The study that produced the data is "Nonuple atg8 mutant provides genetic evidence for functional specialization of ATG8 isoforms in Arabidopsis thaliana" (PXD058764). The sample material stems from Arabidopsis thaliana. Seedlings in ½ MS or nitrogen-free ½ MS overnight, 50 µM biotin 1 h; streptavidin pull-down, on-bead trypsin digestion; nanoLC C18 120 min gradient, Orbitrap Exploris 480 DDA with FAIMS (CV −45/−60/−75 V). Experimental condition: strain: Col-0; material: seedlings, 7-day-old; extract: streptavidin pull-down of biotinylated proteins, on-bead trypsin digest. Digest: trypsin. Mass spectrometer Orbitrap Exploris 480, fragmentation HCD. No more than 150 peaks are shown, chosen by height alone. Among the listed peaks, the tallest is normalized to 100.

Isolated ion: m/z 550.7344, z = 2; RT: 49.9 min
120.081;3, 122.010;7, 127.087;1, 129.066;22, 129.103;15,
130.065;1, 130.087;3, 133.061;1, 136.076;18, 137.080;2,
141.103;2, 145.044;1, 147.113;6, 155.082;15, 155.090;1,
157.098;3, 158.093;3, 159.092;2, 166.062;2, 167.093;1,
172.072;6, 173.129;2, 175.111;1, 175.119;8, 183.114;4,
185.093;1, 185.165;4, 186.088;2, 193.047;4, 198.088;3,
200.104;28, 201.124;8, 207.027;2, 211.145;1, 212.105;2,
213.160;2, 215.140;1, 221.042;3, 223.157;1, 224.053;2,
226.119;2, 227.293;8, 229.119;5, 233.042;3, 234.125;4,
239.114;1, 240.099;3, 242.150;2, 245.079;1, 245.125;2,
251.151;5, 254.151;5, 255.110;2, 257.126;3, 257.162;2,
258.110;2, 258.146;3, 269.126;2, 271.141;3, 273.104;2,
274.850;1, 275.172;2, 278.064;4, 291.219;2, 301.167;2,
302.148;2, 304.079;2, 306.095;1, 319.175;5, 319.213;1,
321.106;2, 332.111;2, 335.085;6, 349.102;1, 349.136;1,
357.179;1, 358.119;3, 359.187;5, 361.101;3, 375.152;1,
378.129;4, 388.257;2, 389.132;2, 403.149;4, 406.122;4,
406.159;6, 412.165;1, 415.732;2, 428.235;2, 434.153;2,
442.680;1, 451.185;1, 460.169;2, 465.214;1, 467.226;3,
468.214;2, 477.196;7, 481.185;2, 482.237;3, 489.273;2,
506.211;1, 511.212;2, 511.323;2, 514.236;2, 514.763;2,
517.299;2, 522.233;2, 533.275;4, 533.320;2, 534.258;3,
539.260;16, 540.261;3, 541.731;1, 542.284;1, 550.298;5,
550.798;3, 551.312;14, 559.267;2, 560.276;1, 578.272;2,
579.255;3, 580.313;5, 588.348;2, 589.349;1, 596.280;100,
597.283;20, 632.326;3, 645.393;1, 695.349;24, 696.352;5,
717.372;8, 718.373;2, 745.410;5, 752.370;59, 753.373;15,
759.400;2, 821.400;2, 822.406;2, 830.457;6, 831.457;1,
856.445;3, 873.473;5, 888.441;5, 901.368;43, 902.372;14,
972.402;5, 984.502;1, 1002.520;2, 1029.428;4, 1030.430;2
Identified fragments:
175.119  y1
319.175  y3
482.237  y4
539.260  y5
596.280  y6
695.349  y7
752.370  y8
901.368  y9
451.185  y9++
972.402  y10
1029.428  y11
129.066  b2
200.104  b3
349.102  b4
406.122  b5
158.093  y1-NH3
245.125  y2-NH3
302.148  y3-NH3
465.214  y4-NH3
522.233  y5-NH3
578.272  y6-H2O
579.255  y6-NH3
506.211  y11-H2O++
321.106  a4
378.129  a5
541.731  precursor-H2O++
129.103  internal GV-CO
157.098  internal GV
193.047  internal AC[Methylthio]-CO
207.027  internal C[Methylthio]G
221.042  internal AC[Methylthio]
271.141  internal GVGG
278.064  internal GAC[Methylthio]
306.095  internal C[Methylthio]GV
335.085  internal GAC[Methylthio]G
136.076  imm. Y
137.080  imm. Y 13C
540.261  y5 13C
597.283  y6 13C
696.352  y7 13C
753.373  y8 13C
902.372  y9 13C
1030.430  y11 13C
Putative peptide: AGAC[Methylthio]GVGGYGSR (confidence 0.99)
Error: +0.3 ppm
Intensity explained: 60%
Bonds covered: 10 of 11
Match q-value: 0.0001
Peptide ends: one end was not made by the enzyme
Stretches of unproven order: G10-S11